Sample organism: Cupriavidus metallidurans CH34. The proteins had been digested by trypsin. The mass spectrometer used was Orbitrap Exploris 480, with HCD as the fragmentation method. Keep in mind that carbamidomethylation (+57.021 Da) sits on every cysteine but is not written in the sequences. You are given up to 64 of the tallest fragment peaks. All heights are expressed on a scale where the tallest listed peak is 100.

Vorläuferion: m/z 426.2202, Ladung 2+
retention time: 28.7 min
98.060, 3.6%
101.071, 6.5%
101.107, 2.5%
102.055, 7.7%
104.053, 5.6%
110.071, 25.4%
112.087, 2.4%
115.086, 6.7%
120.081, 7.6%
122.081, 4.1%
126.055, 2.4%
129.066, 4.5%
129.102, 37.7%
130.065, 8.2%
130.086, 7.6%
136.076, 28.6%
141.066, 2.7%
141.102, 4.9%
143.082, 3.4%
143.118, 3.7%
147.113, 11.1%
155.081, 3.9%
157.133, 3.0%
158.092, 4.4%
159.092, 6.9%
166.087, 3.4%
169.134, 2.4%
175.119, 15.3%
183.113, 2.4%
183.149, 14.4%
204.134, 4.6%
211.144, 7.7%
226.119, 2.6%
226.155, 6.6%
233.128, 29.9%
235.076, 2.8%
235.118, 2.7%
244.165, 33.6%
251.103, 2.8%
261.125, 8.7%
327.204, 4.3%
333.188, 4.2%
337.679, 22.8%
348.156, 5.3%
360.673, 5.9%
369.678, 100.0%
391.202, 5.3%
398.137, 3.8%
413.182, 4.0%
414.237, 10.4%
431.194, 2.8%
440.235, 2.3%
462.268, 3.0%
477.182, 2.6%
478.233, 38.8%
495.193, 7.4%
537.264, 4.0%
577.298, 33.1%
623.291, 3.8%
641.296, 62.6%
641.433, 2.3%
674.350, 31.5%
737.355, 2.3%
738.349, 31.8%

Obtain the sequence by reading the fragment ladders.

The neutral mass calculated from the precursor m/z 426.2202 and charge 2+ is 850.426 Da.

y series (read from the C-terminus; start 19.018, water plus a proton):
y1 147.113: +128.095 = K
y2 244.165: +97.052 = P
y3 391.202: +147.037 = M(+15.99)
y4 478.233: +87.031 = S
y5 641.296: +163.063 = Y
y6 738.349: +97.053 = P
Gap from the last y ion to MH+: 113.08 = L/I

Peptide match LPYSM(+15.99)PK; calc. mass 850.426 Da. The mass differences alone cannot distinguish L from I.

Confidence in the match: high
Peak identities:
y1: 147.113
y2: 244.165
y3: 391.202
y4: 478.233
y5: 641.296
y6: 738.349
y6^2: 369.678
b2: 211.144
y1-18: 129.102
y1-17: 130.086
y2-18: 226.155
y3-64: 327.204
y4-64: 414.237
y5-64: 577.298
y5-18: 623.291
y6-64: 674.350
y6-64^2: 337.679
y6-18^2: 360.673
a2: 183.149
int PY-28: 233.128
int SM(+15.99): 235.076
int YS: 251.103
int PY: 261.125
int PYS: 348.156
int YSM(+15.99): 398.137
int PYSM(+15.99): 495.193
K immonium: 101.107
M immonium: 104.053
Y immonium: 136.076